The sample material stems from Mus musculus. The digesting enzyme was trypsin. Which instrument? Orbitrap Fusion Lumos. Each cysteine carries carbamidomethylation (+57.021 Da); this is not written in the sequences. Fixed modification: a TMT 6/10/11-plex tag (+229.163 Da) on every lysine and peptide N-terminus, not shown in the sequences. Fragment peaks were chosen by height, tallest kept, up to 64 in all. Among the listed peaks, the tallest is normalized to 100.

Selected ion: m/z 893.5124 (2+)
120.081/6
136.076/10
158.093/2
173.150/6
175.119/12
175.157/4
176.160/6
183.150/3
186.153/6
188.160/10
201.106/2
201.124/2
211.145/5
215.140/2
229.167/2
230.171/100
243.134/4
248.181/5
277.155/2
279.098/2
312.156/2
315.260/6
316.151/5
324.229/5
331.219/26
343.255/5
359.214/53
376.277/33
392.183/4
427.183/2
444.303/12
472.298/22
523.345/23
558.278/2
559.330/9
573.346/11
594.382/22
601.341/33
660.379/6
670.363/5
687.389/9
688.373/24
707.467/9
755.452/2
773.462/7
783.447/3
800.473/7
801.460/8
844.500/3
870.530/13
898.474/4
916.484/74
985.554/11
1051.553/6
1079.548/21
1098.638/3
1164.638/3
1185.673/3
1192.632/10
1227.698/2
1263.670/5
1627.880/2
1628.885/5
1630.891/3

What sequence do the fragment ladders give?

Precursor record: m/z 893.5124 | charge 2+ | neutral mass 1785.010 Da.

y fragments, read from the C-terminus, starting with one water and one proton (19.018):
y1 376.277: +357.259 = K(+229.16)
y2 523.345: +147.068 = F
y3 594.382: +71.037 = A
y4 707.467: +113.085 = L/I
y5 870.530: +163.063 = Y
y6 985.554: +115.024 = D
y7 1098.638: +113.084 = L/I
y8 1185.673: +87.035 = S
What remains between the final y ion and the whole peptide (MH+)? 600.34 = an unread stretch

b series (read from the N-terminus; start 1.007, a proton):
b1 359.214: +358.207 = E with the terminal +229.16
b2 472.298: +113.084 = L/I
b3 601.341: +129.043 = E
b4 688.373: +87.032 = S
b5 801.460: +113.087 = L/I
b6 916.484: +115.024 = D
b7 1079.548: +163.064 = Y
b8 1192.632: +113.084 = L/I
b9 1263.670: +71.038 = A
The gap from the last b ion to the whole peptide (MH+, less water) is 504.34, which corresponds to a gap, perhaps F + K(+229.16)

ELESLDYLAFK, calculated mass 1784.997 Da, is the peptide that was matched. Note that the steps do not separate L from I.

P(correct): 0.99
Ion assignments: 230.17 = tag ion | 916.48 = b6 | 359.21 = b1 | 601.34 = b3 | 376.28 = y1 | 331.22 = a1 | 688.37 = b4 | 523.35 = y2 | 594.38 = y3 | 472.30 = b2 | 1079.55 = b7 | 870.53 = y5 | 444.30 = a2 | 573.35 = a3 | 985.55 = y6 | 1192.63 = b8 | 136.08 = imm Y | 707.47 = y4 | 801.46 = b5 | 773.46 = a5 | 1051.55 = a7 | 120.08 = imm F | 660.38 = a4 | 670.36 = b4-18 | 1263.67 = b9 | 316.15 = internal SLD | 898.47 = b6-18 | 392.18 = internal LDY | 243.13 = internal LE | 1185.67 = y8 | 1164.64 = a8 | 783.45 = b5-18 | 1098.64 = y7 | 277.16 = internal YL | 201.12 = internal SL | 215.14 = internal LE-28 | 279.10 = internal DY